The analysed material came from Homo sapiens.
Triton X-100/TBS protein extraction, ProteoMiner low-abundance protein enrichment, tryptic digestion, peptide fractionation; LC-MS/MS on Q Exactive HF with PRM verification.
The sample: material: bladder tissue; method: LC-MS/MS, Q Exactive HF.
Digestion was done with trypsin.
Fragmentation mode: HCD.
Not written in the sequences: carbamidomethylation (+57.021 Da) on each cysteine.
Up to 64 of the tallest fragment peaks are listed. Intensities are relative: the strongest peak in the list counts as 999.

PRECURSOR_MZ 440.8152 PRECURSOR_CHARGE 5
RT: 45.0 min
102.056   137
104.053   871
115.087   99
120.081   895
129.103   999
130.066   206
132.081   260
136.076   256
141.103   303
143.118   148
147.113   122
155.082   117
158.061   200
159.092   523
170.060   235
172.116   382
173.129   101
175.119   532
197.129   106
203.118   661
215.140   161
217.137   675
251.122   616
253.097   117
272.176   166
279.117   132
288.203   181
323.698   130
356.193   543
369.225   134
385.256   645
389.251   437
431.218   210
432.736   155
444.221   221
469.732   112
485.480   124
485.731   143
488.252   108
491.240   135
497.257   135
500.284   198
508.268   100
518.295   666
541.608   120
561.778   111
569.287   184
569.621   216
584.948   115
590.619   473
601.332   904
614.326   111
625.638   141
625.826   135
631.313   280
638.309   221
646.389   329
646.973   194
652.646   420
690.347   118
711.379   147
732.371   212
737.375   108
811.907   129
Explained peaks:
* 175.119 = y1
* 288.203 = y2
* 389.251 = y3
* 518.295 = y4
* 646.389 = y5
* 323.698 = y5(2+)
* 432.736 = y7(2+)
* 497.257 = y8(2+)
* 561.778 = y9(2+)
* 625.826 = y10(2+)
* 690.347 = y11(2+)
* 811.907 = y13(2+)
* 541.608 = y13(3+)
* 590.619 = y14(3+)
* 652.646 = y15(3+)
* 500.284 = y4-H2O
* 488.252 = y8-H2O(2+)
* 217.137 = a2
* 102.056 = imm. E
* 104.053 = imm. M
* 159.092 = imm. W
Putative peptide: MLWM[+15.9949]DKEKEESMKETLR
Confidence: likely
Other candidates: M[+15.9949]LWMDKEKEESMKETLR (long shot)
Observed mass: 2199.040 Da